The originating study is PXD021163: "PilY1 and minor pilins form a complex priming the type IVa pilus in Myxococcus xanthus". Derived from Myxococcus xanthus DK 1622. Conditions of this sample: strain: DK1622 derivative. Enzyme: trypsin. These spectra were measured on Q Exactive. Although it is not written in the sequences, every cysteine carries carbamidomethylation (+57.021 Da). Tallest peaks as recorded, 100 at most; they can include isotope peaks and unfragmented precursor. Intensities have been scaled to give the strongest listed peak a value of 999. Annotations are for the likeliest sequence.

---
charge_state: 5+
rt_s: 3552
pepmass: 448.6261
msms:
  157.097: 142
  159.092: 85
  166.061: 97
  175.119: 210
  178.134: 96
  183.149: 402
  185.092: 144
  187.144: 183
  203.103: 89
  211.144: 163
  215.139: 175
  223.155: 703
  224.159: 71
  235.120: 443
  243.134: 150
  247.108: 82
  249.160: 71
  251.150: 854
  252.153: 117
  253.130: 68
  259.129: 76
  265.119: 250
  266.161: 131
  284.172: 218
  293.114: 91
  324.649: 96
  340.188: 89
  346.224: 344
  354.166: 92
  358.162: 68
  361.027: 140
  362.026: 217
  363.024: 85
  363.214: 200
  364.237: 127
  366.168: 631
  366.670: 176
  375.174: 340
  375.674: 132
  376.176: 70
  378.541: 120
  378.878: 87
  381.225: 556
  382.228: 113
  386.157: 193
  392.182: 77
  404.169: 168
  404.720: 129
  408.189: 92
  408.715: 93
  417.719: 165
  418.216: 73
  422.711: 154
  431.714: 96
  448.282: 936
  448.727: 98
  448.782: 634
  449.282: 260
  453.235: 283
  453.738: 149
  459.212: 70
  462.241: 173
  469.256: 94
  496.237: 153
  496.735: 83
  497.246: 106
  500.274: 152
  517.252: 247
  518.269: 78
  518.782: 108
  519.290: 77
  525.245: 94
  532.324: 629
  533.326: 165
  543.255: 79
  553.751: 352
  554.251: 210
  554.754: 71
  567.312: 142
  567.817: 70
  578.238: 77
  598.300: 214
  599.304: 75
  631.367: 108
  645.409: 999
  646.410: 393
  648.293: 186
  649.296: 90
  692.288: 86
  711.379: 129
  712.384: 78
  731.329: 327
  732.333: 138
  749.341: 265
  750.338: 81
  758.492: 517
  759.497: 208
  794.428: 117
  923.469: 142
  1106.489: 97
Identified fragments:
284.172	y2 +HK
381.225	y3 +P
631.367	y5 +LH
794.428	y6 +Y
923.469	y7 +E
462.241	y7^2
518.782	y8^2 +I
567.312	y9^2 +P
378.541	y9^3
404.169	b3 +HEH
517.252	b4 +I
259.129	b4^2
648.293	b5 +M
324.649	b5^2
749.341	b6 +T
375.174	b6^2
431.714	b7^2 +I
496.237	b8^2 +E
1106.489	b9 +D
553.751	b9^2
266.161	y2-H2O
363.214	y3-H2O
500.274	y4-H2O
453.235	y7-H2O^2
386.157	b3-H2O
731.329	b6-H2O
366.168	b6-H2O^2
422.711	b7-H2O^2
340.188	internal PIE
358.162	internal IED
459.212	internal TIED
543.255	internal EYLH
366.670	b6-H2O^2 M+1
375.674	b6^2 M+1
376.176	b6^2 M+2
378.878	y9^3 M+1
382.228	y3 M+1
453.738	y7-H2O^2 M+1
496.735	b8^2 M+1
554.251	b9^2 M+1
554.754	b9^2 M+2
567.817	y9^2 M+1
649.296	b5 M+1
732.333	b6-H2O M+1
750.338	b6 M+1
ID: HEHIMTIEDPIEYLHPHK, 99%
PTMs: none | Mass error: +2.2 ppm | Matched intensity: 38% | Observed mass: 2238.094 Da
Looks chimeric with: HLLPLFR/2 at m/z 448.28, with y1 175.119, b2 251.150, b3 364.237, y4 532.324, y5 645.409, y6 758.492